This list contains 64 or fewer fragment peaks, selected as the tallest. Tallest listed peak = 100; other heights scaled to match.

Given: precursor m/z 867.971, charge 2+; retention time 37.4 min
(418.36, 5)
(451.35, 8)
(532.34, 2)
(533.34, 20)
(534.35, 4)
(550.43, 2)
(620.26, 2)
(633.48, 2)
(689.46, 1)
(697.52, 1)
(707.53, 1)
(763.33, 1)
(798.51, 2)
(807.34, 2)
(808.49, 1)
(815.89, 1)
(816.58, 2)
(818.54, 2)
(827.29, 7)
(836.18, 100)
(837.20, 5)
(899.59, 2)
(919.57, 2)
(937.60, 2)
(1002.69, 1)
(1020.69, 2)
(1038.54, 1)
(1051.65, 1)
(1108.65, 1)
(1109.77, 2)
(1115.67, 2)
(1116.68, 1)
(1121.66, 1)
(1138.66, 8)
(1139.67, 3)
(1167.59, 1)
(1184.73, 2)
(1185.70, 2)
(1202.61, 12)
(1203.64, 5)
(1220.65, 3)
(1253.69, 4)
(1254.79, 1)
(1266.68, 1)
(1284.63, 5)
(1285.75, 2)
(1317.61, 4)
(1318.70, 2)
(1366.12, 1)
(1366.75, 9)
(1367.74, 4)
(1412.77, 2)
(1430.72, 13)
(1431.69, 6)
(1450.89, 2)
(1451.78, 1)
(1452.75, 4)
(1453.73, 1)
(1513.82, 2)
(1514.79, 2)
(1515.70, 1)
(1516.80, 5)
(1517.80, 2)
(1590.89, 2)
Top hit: (+304.21)-LDSSETTM(+15.99)VK(+304.21)
P(correct): 99%
Mods: an iTRAQ 8-plex tag on the N-terminus, oxidation on M8 and an iTRAQ 8-plex tag on K10 | Elemental formula: C59[13C]14H127N17[15N]2O26S | Theoretical neutral mass: 1733.9331 Da | Explained intensity: 27% | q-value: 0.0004 | Order not fixed by the main ion series: S4-E5
Annotation:
418.36: b1+
451.35: y1+
532.34: y2-H2O+
533.34: b2+
534.35: b2+ iso1
550.43: y2+
620.26: b3+
798.51: y4+
818.54: b5-H2O+
899.59: y5+
1038.54: b7+
1202.61: y8+
1203.64: y8+ iso1
1284.63: b9+
1285.75: b9+ iso1
1317.61: y9+
1318.70: y9+ iso1

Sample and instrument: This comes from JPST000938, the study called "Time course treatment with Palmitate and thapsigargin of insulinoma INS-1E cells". Derived from Rattus rattus. Sample details: material: INS-1E insulinoma cells; strain: INS-1E. Digestion: trypsin. These are CID spectra acquired on LTQ Orbitrap Velos. Fragments were measured at unit resolution, so match them within 0.5 m/z.